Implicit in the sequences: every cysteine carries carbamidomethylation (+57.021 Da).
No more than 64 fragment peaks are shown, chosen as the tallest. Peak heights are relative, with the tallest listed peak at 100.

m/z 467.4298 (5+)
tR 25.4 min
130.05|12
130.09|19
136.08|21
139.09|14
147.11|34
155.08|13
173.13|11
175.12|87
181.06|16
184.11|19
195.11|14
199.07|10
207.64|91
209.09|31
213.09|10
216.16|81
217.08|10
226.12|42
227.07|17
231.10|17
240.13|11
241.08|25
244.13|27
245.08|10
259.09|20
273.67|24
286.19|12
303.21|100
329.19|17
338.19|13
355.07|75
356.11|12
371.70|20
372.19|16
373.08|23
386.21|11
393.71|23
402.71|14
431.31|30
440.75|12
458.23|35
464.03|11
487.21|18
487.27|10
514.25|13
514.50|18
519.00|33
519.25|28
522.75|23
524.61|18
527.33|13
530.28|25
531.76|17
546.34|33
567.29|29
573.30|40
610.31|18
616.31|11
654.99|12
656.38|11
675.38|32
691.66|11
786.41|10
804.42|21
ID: DKQDEEQ(+0.98)RLKEEEEDKKR (prob. 0.95)
Modified residues: deamidation on Q7
Molecular formula: C94H157N29O40
Mass error: -0.7 ppm
Cleavages seen: 13 of 17
Taxon: Homo sapiens
Observed mass: 2332.113 Da
Peak labels: 175.12 is y1 | 207.64 is y3-NH3 2+ | 216.16 is y3 2+ | 217.08 is int. DE-CO | 226.12 is b2-H2O | 227.07 is int. DE-H2O | 231.10 is int. EE-CO | 241.08 is int. EE-H2O | 244.13 is b2 | 245.08 is int. DE | 259.09 is int. EE | 273.67 is y4 2+ | 286.19 is y2-NH3 | 303.21 is y2 | 329.19 is y5-H2O 2+ | 338.19 is y5 2+ | 372.19 is b3 | 393.71 is y6-H2O 2+ | 402.71 is y6 2+ | 431.31 is y3 | 458.23 is y7-H2O 2+ | 464.03 is prec-NH3 5+ | 487.21 is b4 | 487.27 is y11 3+ | 522.75 is y8-H2O 2+ | 527.33 is int. Q(+0.98)RLK | 530.28 is y12 3+ | 531.76 is y8 2+ | 546.34 is y4 | 573.30 is y13 3+ | 616.31 is y14 3+ | 675.38 is y5 | 786.41 is y6-H2O | 804.42 is y6

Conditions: Organism of origin: Homo sapiens. Sample conditions: clinical group: histologically normal; time: fetal; material: ovary; extract: SDS-PAGE gel protein fractionation; method: gel fractionation, LTQ Orbitrap Velos; fraction: 13. Proteolytic enzyme: trypsin. Fragmentation mode: HCD.